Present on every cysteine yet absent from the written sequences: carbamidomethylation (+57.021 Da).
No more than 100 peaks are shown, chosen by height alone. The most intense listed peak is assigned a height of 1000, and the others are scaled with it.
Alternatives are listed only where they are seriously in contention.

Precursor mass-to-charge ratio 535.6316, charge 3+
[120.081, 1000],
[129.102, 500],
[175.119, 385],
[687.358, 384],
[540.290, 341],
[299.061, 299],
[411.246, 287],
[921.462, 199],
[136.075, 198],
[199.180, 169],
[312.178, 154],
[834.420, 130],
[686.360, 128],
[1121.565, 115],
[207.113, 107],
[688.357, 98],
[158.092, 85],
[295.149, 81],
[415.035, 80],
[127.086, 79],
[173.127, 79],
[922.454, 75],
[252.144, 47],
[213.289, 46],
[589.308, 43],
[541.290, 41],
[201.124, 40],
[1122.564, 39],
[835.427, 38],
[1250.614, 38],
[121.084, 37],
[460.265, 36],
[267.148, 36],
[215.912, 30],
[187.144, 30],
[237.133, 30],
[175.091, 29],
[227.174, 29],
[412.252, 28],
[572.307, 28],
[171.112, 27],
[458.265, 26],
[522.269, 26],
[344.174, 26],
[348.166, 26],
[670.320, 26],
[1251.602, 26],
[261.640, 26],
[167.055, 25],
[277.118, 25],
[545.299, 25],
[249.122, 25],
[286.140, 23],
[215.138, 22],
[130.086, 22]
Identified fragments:
175.119 y1 +R
312.178 y2 +H
411.246 y3 +V
540.290 y4 +E
687.358 y5 +F
834.420 y6 +F
921.462 y7 +S
1121.565 y9 +SL
1250.614 y10 +E
227.174 b2 +IL
158.092 y1-NH3
295.149 y2-NH3
522.269 y4-H2O
261.640 y4-H2O²⁺
670.320 y5-NH3
589.308 b10-NH3²⁺
199.180 a2
173.127 internal SL-CO
201.124 internal SL
237.133 internal VH
249.122 internal FE-CO
277.118 internal FE
120.081 Imm-F
121.084 Imm-F 13C
412.252 y3 13C
541.290 y4 13C
688.357 y5 13C
835.427 y6 13C
1122.564 y9 13C
Candidates:
#1 ILKESLSFFEVHR (confidence 99%)
Mods: none | Elemental formula: C75H117N19O20 | Error: +0.5 ppm | Explained intensity: 67% | Cleavages seen: 10 of 12 | Neutral mass: 1603.873 Da

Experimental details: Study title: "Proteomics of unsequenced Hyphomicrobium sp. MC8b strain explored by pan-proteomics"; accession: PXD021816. This one is from Hyphomicrobium sp. MC8b. Conditions of this sample: strain: MC8b; material: cells; medium: mineral minimal medium; time: exponential phase; genome: PRJEB40967. Digestion enzyme: trypsin. Mass spectrometer: Q Exactive HF.